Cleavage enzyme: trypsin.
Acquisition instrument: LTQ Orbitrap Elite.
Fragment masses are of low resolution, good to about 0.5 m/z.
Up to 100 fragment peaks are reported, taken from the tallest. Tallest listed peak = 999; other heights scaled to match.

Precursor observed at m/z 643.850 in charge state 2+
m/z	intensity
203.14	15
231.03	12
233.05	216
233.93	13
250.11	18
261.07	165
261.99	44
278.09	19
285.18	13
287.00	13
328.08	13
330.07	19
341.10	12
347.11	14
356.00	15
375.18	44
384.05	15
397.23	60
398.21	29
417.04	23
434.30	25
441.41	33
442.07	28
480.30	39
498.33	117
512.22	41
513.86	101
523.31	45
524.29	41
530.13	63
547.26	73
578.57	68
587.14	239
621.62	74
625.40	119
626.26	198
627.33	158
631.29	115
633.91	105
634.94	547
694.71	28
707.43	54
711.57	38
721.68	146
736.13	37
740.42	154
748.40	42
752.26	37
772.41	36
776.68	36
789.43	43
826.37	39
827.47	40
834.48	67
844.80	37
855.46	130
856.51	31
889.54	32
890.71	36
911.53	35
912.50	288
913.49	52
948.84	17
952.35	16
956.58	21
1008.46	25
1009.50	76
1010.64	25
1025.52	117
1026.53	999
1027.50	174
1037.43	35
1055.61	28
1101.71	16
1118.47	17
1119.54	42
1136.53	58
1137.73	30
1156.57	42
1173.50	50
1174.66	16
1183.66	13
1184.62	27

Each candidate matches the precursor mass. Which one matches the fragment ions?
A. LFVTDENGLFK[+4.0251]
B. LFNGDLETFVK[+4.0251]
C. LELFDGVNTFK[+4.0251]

Which one? B, LFNGDLETFVK[+4.0251].

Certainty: 99%
Peak annotations: 1026.53: y9, 634.94: prec-18^2, 912.50: y8, 587.14: y10^2, 233.05: a2, 1027.50: y9 isotope, 261.07: b2, 627.33: y5, 740.42: y6, 855.46: y7, 498.33: y4, 513.86: y9^2, 547.26: b5, 530.13: b5-17, 397.23: y3, 1136.53: b10, 913.49: y8 isotope, 1173.50: y10, 375.18: b3, 789.43: b7, 1156.57: y10-17, 1119.54: b10-17, 480.30: y4-18, 772.41: b7-17, 1037.43: b9, 856.51: y7 isotope, 1137.73: b10 isotope, 1008.46: y9-18, 1174.66: y10 isotope